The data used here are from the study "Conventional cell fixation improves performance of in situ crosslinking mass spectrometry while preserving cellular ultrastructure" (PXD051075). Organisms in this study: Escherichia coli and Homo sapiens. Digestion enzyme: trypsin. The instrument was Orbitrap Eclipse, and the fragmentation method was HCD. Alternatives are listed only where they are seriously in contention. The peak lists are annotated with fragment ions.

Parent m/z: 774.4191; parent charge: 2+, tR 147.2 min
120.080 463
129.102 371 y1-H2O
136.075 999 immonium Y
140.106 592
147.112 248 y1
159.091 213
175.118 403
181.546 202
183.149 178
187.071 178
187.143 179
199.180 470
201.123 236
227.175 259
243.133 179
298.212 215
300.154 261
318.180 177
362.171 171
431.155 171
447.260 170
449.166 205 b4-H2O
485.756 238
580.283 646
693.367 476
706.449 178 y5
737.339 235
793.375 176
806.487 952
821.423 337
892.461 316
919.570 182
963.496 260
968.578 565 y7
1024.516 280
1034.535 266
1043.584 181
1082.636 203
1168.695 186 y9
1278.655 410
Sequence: ESYSIYVYK[+56.0262]VLK
Confidence in the match: tentative
Observed mass: 1546.824 Da